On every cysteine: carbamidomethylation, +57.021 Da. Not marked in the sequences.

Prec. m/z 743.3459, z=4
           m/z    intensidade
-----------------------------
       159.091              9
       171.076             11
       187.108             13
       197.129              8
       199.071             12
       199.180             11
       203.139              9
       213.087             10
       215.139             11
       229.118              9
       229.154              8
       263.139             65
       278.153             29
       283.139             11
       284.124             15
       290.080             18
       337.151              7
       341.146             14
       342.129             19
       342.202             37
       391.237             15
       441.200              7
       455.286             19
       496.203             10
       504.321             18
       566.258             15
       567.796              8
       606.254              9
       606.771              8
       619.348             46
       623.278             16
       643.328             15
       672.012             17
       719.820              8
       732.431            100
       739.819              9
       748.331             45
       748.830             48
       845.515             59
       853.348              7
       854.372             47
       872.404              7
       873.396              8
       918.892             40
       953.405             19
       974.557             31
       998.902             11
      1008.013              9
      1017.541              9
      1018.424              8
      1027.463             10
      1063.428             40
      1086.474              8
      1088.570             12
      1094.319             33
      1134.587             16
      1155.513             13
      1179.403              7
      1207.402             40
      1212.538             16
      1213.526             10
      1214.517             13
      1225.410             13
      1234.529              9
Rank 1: GPEGPQGPP(+15.99)GHQGP(+15.99)P(+15.99)GPDECEILDIIMK (60%); or GPEGPQGPP(+15.99)GHQGPP(+15.99)GP(+15.99)DECEILDIIMK (5%); or anything else (35%)
The site of the modification is ambiguous.
Identified fragments (first sequence): {"278.153": "y2", "391.237": "y3", "504.321": "y4", "619.348": "y5", "732.431": "y6", "845.515": "y7", "974.557": "y8", "1134.587": "y9", "567.796": "y9++", "284.124": "b3", "341.146": "b4", "566.258": "b6", "623.278": "b7", "1027.463": "b11", "1155.513": "b12", "1212.538": "b13", "606.771": "b13++", "719.820": "b15++", "748.331": "b16++", "854.372": "b18++", "918.892": "b19++", "998.902": "b20++", "1063.428": "b21++", "606.254": "b7-NH3", "739.819": "b16-NH3++", "171.076": "int(P(+15.99)G)", "213.087": "int(PD)", "229.118": "int(LD)", "283.139": "int(GPQ)", "290.080": "int(EC)", "342.129": "int(PDE)", "342.202": "int(ILD)", "455.286": "int(ILDI)", "496.203": "int(P(+15.99)P(+15.99)GPD)", "748.830": "b16++ M+1"}

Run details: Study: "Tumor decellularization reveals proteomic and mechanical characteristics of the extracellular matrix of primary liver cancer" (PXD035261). Sample source (organism): Homo sapiens. The study characterizes the extracellular matrix of primary liver cancers (hepatocellular carcinoma and cholangiocarcinoma) by decellularizing tumor and adjacent liver tissue and profiling the matrix proteome, alongside mechanical testing. Tumor and adjacent non-tumor matrix scaffolds from patients were analyzed by label-free proteomics, some with repeat injections. Digestion was done with trypsin. Mass spectrometer Orbitrap Fusion Lumos, fragmentation HCD.